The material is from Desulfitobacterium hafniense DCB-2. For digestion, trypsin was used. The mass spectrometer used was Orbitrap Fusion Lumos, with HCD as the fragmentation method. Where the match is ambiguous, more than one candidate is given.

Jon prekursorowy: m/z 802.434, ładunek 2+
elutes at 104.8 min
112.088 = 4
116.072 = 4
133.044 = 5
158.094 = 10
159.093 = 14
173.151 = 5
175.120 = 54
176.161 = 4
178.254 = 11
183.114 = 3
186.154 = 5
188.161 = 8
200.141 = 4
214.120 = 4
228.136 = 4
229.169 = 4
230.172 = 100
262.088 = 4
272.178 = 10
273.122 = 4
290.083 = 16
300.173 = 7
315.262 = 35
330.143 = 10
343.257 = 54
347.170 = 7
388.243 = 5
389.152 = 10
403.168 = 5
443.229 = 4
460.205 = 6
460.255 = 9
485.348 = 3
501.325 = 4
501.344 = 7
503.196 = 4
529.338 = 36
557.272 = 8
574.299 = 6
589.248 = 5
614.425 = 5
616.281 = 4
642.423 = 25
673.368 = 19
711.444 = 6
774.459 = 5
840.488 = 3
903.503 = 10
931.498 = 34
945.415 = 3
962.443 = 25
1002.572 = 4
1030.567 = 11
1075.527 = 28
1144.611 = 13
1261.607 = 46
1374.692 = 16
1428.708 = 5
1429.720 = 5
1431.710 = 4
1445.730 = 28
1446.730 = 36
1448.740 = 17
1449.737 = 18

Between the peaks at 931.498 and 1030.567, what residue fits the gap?
The gap is 99.069, which matches valine (V), residue mass 99.068.

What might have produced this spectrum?
(tmt)-LWIC(cam)EVNLGDR 99%

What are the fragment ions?
175.120: y1
347.170: y3
460.255: y4
574.299: y5
673.368: y6
962.443: y8
1075.527: y9
1261.607: y10
343.257: b1
529.338: b2
642.423: b3
931.498: b5
1030.567: b6
1144.611: b7
158.094: y1-NH3
273.122: y2-NH3
330.143: y3-NH3
443.229: y4-NH3
557.272: y5-NH3
945.415: y8-NH3
315.262: a1
501.344: a2
614.425: a3
903.503: a5
1002.572: a6
200.141: internal NL-CO
214.120: internal VN
228.136: internal NL
262.088: internal C(cam)E-CO
272.178: internal WI-CO
290.083: internal C(cam)E
300.173: internal WI
389.152: internal C(cam)EV
403.168: internal IC(cam)E
460.205: internal WIC(cam)
503.196: internal C(cam)EVN
589.248: internal WIC(cam)E
112.088: imm. R-NH3
133.044: imm. C(cam)
159.093: imm. W
230.172: cleaved tag

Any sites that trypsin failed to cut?
It has none.

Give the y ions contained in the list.
y1, y3, y4, y5, y6, y8, y9 and y10.

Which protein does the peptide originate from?
Phenylalanine--tRNA ligase beta subunit (pheT, B8G0L9), residues 62 to 72.

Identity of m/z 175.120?
m/z 175.120, ion y1, the last residue (R), charge 1+.